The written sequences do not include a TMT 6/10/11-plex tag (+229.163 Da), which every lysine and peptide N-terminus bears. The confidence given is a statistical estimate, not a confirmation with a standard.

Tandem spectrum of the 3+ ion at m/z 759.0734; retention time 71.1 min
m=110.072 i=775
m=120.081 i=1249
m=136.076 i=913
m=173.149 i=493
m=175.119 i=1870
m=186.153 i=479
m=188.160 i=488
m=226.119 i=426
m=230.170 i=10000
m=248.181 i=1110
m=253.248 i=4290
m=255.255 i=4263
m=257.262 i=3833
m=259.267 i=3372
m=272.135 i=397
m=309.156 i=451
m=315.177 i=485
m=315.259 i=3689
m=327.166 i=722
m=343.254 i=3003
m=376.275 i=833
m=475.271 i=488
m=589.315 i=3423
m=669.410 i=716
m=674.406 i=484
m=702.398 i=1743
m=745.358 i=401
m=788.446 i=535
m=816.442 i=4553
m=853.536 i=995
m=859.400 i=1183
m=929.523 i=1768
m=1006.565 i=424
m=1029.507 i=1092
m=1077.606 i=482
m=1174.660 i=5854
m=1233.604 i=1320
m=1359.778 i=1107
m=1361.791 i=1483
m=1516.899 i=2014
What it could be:
1. ASSNLNLLGFGINAE(+14.02)NNQR, 0.80
Annotated peaks: 230.17 [whole tag] | 816.44 [b6] | 589.32 [b4] | 175.12 [y1] | 929.52 [b7] | 702.40 [b5] | 1233.60 [y11] | 120.08 [Imm-F] | 859.40 [y7] | 1029.51 [y9] | 788.45 [a6] | 475.27 [b3] | 674.41 [a5] | 745.36 [y6]

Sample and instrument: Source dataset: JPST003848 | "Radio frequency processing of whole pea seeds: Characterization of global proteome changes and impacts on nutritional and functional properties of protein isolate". The origin of the sample is Lathyrus oleraceus subsp. oleraceus. Sample details: material: seed protein isolate. Digestion: trypsin. Which instrument? Q Exactive.